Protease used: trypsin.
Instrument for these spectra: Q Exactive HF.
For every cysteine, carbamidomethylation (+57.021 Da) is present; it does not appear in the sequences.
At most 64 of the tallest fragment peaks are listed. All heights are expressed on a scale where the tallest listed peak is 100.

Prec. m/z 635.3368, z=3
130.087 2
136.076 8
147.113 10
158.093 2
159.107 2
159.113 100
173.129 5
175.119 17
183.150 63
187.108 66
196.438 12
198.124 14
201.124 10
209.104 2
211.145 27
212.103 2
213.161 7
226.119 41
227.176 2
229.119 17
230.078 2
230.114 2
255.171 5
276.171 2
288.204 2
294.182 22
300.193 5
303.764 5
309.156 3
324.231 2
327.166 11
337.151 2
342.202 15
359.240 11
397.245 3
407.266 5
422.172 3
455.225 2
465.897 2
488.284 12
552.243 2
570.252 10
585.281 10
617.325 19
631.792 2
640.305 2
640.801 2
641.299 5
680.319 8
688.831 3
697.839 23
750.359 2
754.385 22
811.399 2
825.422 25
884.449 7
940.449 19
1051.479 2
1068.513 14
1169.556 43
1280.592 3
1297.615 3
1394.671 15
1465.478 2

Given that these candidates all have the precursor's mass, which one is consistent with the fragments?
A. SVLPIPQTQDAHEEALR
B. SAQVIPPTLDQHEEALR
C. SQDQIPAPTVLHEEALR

A

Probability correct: 99%
Peak identities:
y1: 175.119
y2: 288.204
y3: 359.240
y4: 488.284
y5: 617.325
y6: 754.385
y7: 825.422
y8: 940.449
y9: 1068.513
y10: 1169.556
y10^2: 585.281
y11: 1297.615
y12: 1394.671
y12^2: 697.839
b2: 187.108
b3: 300.193
b4: 397.245
y1-NH3: 158.093
y9-NH3: 1051.479
y11-NH3: 1280.592
y11-H2O^2: 640.305
y11-NH3^2: 640.801
y12-H2O^2: 688.831
a2: 159.113
int LP-CO: 183.150
int PQ-CO: 198.124
int AH: 209.104
int LP: 211.145
int QT-H2O: 212.103
int VL: 213.161
int PQ: 226.119
int QT: 230.114
int PQT-H2O: 309.156
int LPI: 324.231
int PQT: 327.166
int PQTQ: 455.225
int PQTQD: 570.252